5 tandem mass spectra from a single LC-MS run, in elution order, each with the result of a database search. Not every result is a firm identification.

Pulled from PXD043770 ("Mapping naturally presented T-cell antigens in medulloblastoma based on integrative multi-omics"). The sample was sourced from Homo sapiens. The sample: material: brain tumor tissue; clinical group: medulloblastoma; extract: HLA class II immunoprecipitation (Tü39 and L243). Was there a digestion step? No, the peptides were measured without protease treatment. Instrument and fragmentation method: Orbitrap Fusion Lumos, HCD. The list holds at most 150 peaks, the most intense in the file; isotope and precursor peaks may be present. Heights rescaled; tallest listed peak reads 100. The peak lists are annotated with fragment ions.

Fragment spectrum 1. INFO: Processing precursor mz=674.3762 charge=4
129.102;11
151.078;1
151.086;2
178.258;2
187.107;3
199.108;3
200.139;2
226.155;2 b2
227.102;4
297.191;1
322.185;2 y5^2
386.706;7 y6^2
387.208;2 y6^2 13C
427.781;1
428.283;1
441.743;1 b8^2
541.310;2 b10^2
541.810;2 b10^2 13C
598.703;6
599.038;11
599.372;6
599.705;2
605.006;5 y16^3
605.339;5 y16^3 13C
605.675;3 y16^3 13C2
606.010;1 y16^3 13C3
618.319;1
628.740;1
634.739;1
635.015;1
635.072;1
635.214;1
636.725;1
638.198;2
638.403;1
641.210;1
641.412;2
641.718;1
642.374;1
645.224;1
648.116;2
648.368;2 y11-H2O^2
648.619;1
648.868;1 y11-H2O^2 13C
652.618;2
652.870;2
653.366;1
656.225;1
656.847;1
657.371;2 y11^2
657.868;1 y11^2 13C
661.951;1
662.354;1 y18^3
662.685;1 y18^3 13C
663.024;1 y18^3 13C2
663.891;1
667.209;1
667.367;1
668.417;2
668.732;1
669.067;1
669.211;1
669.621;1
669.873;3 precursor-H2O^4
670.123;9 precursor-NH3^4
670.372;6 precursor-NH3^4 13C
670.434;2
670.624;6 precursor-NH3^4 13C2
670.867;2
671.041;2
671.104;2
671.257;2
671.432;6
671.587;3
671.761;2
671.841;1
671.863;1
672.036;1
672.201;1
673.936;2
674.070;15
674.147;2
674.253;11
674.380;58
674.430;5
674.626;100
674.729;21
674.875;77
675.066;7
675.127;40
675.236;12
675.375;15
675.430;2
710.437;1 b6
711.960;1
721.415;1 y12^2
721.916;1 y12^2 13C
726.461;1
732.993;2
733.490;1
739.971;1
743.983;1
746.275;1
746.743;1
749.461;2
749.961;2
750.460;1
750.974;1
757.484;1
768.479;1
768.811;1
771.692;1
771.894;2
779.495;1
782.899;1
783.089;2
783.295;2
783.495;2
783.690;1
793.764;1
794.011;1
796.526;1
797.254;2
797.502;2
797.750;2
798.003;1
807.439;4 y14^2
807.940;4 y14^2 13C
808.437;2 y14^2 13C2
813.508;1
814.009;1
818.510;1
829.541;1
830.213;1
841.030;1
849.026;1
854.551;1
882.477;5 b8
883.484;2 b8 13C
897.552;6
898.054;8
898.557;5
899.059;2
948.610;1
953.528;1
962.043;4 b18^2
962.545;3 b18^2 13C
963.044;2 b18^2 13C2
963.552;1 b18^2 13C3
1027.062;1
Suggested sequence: PKRKAEGDAKGDKAKVKDEPQRRS (0.90)
Chemical formula: C112H196N40O37; Error: +2.7 ppm; Share of listed intensity explained: 15%; Bond coverage: 8 of 23

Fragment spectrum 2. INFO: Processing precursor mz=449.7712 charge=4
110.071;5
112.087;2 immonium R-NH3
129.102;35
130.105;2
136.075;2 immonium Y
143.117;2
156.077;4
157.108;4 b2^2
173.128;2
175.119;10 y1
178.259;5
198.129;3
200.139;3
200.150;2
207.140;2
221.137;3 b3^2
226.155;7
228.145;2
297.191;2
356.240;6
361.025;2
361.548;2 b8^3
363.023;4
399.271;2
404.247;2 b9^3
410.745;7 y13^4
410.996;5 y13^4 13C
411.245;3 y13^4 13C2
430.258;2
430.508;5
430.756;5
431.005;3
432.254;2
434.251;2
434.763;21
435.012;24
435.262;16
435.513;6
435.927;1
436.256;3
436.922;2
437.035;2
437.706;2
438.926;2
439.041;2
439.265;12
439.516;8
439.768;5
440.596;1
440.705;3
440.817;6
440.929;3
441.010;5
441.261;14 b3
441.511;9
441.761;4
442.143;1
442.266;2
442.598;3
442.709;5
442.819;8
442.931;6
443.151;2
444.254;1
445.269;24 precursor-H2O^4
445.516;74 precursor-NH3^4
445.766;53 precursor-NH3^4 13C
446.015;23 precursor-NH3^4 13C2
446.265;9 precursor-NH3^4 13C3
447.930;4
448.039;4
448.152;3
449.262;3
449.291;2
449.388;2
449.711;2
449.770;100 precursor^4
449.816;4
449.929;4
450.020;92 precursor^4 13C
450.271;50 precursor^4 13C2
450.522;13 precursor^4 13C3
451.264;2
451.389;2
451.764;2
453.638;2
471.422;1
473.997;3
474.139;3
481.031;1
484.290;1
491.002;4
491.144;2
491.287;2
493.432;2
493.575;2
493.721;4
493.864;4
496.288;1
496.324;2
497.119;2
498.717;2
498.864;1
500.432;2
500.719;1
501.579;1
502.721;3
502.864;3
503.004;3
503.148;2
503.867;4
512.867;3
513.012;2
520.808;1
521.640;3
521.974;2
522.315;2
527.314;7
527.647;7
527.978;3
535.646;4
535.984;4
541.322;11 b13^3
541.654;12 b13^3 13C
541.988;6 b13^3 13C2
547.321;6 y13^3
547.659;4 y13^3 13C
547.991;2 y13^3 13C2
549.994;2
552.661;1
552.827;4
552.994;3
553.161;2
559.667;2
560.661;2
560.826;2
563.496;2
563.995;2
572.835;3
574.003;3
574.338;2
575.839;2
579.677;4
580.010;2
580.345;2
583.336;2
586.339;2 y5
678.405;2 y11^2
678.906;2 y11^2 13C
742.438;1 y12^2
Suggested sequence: RRQPKYPRKSAPRR (0.75); alternatively none of these (0.25)

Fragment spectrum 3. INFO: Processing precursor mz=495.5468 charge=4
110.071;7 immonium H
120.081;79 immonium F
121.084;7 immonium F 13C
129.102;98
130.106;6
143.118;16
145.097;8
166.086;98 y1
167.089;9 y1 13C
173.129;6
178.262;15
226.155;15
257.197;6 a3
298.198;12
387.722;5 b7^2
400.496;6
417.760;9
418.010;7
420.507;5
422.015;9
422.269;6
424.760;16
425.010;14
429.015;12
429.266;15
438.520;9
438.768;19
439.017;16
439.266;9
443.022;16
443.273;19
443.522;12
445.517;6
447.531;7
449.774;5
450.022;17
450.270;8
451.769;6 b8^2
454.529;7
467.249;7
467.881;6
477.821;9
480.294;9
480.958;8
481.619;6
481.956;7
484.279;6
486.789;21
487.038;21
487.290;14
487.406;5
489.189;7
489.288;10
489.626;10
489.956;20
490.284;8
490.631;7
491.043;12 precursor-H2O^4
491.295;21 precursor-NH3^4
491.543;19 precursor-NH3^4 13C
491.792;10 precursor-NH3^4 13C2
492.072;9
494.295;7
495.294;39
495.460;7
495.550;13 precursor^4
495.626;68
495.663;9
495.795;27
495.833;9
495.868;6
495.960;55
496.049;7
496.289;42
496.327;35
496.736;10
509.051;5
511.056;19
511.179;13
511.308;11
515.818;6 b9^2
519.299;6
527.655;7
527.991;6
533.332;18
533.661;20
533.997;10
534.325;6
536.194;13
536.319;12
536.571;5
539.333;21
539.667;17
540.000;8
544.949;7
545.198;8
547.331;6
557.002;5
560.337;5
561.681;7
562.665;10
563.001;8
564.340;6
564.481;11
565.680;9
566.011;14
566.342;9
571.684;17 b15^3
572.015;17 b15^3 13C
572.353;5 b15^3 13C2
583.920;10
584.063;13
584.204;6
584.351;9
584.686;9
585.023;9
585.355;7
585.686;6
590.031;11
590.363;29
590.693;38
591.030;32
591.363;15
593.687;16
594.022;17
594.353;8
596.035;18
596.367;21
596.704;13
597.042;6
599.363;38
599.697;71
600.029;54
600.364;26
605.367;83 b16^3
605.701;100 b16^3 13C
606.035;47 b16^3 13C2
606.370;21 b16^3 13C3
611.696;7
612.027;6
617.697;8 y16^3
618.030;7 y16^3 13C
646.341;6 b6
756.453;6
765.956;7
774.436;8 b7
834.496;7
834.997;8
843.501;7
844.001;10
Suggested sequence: KGVHSHKKKKIRTSPTF (0.90)
Chemical formula: C89H151N29O22; Error: -0.4 ppm; Share of listed intensity explained: 26%; Bond coverage: 7 of 16

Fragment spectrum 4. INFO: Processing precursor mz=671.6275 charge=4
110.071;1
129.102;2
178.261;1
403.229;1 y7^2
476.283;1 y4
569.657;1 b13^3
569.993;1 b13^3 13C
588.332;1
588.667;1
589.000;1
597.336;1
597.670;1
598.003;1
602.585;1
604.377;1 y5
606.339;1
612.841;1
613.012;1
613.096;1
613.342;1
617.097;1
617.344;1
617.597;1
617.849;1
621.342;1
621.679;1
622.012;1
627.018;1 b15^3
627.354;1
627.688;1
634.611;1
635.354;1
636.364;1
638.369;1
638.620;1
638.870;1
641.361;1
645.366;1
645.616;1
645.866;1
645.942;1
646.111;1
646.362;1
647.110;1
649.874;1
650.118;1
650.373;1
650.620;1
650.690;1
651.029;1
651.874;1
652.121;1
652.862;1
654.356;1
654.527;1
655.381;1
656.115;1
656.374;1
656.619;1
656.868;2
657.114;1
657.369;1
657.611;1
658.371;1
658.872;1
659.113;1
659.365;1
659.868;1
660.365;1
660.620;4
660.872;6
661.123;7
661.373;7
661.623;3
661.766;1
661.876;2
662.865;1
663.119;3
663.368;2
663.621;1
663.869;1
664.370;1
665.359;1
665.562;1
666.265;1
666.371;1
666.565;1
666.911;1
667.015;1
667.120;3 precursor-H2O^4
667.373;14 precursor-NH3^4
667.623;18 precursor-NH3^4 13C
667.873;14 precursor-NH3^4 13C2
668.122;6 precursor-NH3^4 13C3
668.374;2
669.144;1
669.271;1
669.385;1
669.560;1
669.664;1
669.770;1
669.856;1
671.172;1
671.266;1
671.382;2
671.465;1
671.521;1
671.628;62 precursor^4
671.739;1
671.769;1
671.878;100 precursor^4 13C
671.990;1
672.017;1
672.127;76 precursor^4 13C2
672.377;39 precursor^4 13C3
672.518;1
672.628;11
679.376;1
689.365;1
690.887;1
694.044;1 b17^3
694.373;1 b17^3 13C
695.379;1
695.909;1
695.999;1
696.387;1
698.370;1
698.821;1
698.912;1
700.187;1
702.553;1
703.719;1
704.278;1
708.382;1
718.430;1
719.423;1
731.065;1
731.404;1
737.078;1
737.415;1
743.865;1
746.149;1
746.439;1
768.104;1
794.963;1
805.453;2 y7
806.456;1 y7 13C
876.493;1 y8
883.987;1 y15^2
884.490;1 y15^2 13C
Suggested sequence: VQRLTYRRRLSYNTASNKTRLS (0.90)
Chemical formula: C114H195N41O34; Error: +0.7 ppm; Share of listed intensity explained: 75%; Bond coverage: 6 of 21

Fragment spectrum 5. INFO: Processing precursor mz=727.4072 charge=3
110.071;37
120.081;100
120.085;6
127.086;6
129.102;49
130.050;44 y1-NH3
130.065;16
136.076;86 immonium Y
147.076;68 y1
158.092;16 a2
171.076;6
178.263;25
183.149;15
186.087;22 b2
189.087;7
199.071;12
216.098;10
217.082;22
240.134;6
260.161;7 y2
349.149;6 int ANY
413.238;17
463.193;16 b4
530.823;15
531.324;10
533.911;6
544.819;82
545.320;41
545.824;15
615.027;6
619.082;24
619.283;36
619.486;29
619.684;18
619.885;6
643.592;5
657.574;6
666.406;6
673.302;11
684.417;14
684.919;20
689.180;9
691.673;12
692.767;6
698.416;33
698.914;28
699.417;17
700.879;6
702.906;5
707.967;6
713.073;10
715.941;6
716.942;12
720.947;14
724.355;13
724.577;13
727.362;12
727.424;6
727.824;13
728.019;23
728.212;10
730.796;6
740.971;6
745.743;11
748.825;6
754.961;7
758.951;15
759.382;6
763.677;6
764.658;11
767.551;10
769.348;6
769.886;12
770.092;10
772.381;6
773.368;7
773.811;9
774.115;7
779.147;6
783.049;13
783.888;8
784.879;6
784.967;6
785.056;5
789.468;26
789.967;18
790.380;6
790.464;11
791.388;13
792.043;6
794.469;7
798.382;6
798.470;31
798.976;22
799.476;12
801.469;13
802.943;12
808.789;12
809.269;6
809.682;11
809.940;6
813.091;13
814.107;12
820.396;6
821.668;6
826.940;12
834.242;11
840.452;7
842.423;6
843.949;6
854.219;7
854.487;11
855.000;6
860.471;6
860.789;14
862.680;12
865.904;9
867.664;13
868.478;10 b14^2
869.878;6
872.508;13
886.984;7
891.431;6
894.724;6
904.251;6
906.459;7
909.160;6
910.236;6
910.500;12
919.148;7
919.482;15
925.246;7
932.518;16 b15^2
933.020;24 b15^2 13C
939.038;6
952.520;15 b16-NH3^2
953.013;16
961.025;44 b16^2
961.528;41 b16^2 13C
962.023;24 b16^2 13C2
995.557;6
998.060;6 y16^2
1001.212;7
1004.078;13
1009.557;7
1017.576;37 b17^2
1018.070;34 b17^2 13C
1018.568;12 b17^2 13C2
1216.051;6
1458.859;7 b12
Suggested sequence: NANYIKILRKMLNYQGLQ (0.90)
Chemical formula: C98H162N28O26S; Error: +2.8 ppm; Share of listed intensity explained: 24%; Bond coverage: 7 of 17